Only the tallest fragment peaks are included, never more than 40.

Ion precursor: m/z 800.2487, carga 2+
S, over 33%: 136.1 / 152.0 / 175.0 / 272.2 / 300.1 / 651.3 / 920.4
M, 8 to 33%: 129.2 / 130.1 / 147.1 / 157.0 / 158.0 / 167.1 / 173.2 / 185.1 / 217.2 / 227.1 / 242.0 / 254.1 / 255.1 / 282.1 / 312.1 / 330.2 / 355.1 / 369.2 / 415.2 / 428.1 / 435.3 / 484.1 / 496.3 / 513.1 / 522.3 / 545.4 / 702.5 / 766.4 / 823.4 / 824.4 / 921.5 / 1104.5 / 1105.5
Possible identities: {"S[Phospho]DDDS[Phospho]PGDESYPR": "very high"}
Modified residues: phosphorylation on S1 and phosphorylation on S5; Formula: C57H84N16O34P2; Calculated monoisotopic mass: 1598.4811 Da; Matched intensity: 55%; Species: Mus musculus; Observed mass: 1598.483 Da; Residues the ladder does not order: S1-D4
Fragment annotation: immonium Y 136.1, y1+ 175.0, b2-H3PO4+ 185.1, a2+ 255.1, y2+ 272.2, b3-H3PO4+ 300.1, b4-H3PO4+ 415.2, y3+ 435.3, b4+ 513.1, y4+ 522.3, y5+ 651.3, y6+ 766.4, y7+ 823.4, y7+ 13C 824.4, y8+ 920.4, y8+ 13C 921.5, y10-H3PO4+ 1104.5

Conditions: Organism: Mus musculus. Data acquired on Orbitrap Fusion Lumos. MS2 resolution: low (0.5 m/z tolerance).